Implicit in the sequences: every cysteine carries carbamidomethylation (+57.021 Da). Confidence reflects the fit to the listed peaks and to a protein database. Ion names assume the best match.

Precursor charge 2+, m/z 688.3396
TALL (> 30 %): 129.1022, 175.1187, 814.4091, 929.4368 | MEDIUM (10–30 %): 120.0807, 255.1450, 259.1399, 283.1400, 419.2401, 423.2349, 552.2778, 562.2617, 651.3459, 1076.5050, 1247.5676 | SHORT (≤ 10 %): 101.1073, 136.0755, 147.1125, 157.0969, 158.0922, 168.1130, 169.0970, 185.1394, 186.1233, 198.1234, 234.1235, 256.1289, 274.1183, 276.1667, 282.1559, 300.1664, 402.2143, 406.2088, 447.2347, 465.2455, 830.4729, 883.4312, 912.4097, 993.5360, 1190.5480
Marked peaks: 175.1187 y1 +R; 276.1667 y2 +T; 423.2349 y3 +F; 552.2778 y4 +E; 651.3459 y5 +V; 814.4091 y6 +Y; 929.4368 y7 +N[Deamidated]; 1076.5050 y8 +F; 1190.5480 y9 +N; 1247.5676 y10 +G; 186.1233 b2 +KG; 300.1664 b3 +N; 447.2347 b4 +F; 562.2617 b5 +N[Deamidated]; 158.0922 y1-NH3; 259.1399 y2-NH3; 406.2088 y3-NH3; 912.4097 y7-NH3; 168.1130 b2-H2O; 169.0970 b2-NH3; 282.1559 b3-H2O; 283.1400 b3-NH3; 101.1073 a1; 419.2401 a4; 120.0807 imm F; 136.0755 imm Y
Likeliest peptide: KGNFN[Deamidated]YVEFTR (near certain, 99%)
Modifications: deamidation on N5
Molecular formula: C63H90N16O19
Backbone bonds with an ion: 10 of 10
Organism: Homo sapiens
Measured neutral mass: 1374.665 Da
Residues whose order the peaks leave open: none

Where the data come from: Sample from Homo sapiens. Sample conditions: clinical group: histologically normal; time: adult; material: platelets; extract: basic reversed-phase peptide fractionation; method: basic reversed-phase fractionation, LTQ Orbitrap Velos; fraction: 14. The peptides result from digestion with trypsin. Which fragmentation method? HCD.